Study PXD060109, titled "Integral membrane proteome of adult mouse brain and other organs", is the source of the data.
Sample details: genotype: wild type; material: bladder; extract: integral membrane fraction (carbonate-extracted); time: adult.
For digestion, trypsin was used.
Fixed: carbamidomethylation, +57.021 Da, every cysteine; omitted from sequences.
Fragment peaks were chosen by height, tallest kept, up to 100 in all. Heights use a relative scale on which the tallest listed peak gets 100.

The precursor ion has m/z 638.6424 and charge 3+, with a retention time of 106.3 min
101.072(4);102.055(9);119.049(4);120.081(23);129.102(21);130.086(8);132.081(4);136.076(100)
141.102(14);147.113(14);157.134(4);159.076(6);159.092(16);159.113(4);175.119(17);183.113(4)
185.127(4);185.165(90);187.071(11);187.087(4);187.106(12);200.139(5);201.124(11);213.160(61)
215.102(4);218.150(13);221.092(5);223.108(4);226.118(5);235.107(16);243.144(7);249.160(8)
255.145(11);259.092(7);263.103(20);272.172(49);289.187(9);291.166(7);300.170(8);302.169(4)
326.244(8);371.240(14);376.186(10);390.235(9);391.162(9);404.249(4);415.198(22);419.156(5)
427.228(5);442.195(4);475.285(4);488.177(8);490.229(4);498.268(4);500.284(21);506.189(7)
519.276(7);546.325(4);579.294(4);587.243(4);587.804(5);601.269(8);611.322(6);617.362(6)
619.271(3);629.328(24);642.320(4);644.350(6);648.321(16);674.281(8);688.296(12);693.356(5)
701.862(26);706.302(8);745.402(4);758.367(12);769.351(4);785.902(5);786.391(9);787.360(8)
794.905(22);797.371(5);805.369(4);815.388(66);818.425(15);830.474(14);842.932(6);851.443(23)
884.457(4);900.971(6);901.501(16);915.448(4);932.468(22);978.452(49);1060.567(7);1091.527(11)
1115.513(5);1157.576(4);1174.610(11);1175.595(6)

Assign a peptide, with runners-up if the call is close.
EGSYSISVLYGEEEVPR
Probability correct: 99%

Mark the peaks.
175.119 [y1]; 272.172 [y2]; 371.240 [y3]; 500.284 [y4]; 629.328 [y5]; 758.367 [y6]; 815.388 [y7]; 978.452 [y8]; 1091.527 [y9]; 187.071 [b2]; 255.145 [y2-NH3]; 611.322 [y5-H2O]; 797.371 [y7-H2O]; 419.156 [b4-H2O]; 506.189 [b5-H2O]; 619.271 [b6-H2O]; 706.302 [b7-H2O]; 805.369 [b8-H2O]; 102.055 [a1]; 159.076 [a2]; 136.076 [imm. Y]
Another precursor seems to contribute: LVLWDINKNGIEETAAK (3+), giving 147.113 [y1]; 213.160 [b2]; 218.150 [y2]; 289.187 [y3]; 326.244 [b3]; 390.235 [y4]; 519.276 [y5]; 648.321 [y6]; 818.425 [y8]; 932.468 [y9]; 1060.567 [y10]; 1174.610 [y11]